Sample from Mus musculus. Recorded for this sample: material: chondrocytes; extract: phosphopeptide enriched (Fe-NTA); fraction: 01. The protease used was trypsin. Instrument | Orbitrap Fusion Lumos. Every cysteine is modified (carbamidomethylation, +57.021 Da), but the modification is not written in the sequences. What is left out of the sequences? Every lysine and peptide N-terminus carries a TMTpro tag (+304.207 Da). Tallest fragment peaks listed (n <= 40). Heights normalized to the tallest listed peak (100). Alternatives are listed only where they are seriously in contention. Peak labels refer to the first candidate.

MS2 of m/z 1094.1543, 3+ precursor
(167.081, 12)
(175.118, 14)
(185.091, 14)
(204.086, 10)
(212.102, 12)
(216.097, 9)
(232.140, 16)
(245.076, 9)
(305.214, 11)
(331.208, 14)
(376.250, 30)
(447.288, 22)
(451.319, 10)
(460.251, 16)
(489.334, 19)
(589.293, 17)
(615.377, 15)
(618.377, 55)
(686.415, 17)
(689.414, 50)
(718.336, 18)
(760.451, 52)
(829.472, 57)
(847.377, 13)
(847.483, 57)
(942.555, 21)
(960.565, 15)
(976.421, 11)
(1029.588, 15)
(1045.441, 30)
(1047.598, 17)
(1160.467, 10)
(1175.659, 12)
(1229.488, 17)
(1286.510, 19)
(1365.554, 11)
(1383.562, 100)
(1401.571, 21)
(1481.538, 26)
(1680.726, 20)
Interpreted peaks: b6 = 847.483 | b6-H2O = 829.472 | b3 = 618.377 | b5 = 760.451 | b4 = 689.414 | b1 = 376.250 | y9-H3PO4 = 1045.441 | y13-H2O = 1481.538 | b7-H2O = 942.555 | y13-H3PO4 = 1401.571 | b2 = 489.334 | y6 = 718.336 | y5 = 589.293 | b8 = 1047.598 | y2 = 232.140 | y4 = 460.251 | b7 = 960.565 | b8-H2O = 1029.588 | y3 = 331.208 | int PS = 185.091 | y1 = 175.118 | y7 = 847.377 | int PS-H2O = 167.081 | b9 = 1175.659 | intact tag = 305.214 | y8 = 976.421 | y10-H3PO4 = 1160.467 | int SQ = 216.097
Likeliest peptide: ALEAASLSQQT[Phospho]PSLPGSDS[Phospho]EEEEEVGR [tentative]; alternatively ALEAASLSQQTPS[Phospho]LPGSDS[Phospho]EEEEEVGR [doubtful]; alternatively ALEAASLSQQTPSLPGS[Phospho]DS[Phospho]EEEEEVGR [doubtful]
From protein: Ribosomal RNA-processing protein 8 (Rrp8, Q9DB85) | Position in protein: 46-72 | Species: Mus musculus